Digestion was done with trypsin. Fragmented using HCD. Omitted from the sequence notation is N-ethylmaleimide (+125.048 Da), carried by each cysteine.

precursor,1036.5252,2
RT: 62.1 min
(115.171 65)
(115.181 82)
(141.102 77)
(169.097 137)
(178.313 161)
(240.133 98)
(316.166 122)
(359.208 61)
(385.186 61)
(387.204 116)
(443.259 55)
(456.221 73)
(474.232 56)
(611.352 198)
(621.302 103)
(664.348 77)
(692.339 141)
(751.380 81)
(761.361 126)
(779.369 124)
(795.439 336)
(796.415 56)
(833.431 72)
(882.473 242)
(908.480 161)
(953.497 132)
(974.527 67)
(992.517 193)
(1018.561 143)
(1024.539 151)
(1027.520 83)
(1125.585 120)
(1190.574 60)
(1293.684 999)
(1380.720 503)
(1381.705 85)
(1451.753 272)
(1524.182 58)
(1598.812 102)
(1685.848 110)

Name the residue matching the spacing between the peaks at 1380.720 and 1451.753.
Delta = 71.033; match: alanine (A) (residue mass 71.037).

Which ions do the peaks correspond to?
y5 = 443.26, y7 +PA = 611.35, y9 +PS = 795.44, y10 +S = 882.47, y11 +A = 953.50, y12 +A = 1024.54, y13 +T = 1125.59, y15 +PA = 1293.68, y16 +S = 1380.72, y17 +A = 1451.75, y18 +F = 1598.81, y19 +S = 1685.85, b2 +AP = 169.10, b3 +A = 240.13, b4 +F = 387.20, b5 +S = 474.23, b6 +F = 621.30, b7 +A = 692.34, b8 +S = 779.37, b13 = 1190.57, b5-H2O = 456.22, b8-H2O = 761.36, a2 = 141.10, a4 = 359.21, a7 = 664.35, a8 = 751.38, precursor-H2O(2+) = 1027.52, PAF internal = 316.17

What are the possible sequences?
APAFSFASPATAASPSPAGPAAK [99%]

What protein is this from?
BY PROTMAP: gi|472581160|gb|EMS18909.1| nuclear pore complex protein Nup214 [Rhodosporidium toruloides NP11] gi|647402806|emb|CDR49007.1| RHTO0S22e01134g1_1 [Rhodosporidium toruloides] (FGENESH: predicted gene_15.166, A0A0K3CN15, Rhodotorula toruloides), residues 1260 to 1282.

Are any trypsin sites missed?
Zero.

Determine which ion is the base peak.
Peak m/z 1293.684 -> y15: the last 15 residues (PATAASPSPAGPAAK), charge 1+.

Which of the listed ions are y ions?
y5, y7, y9, y10, y11, y12, y13, y15, y16, y17, y18 and y19.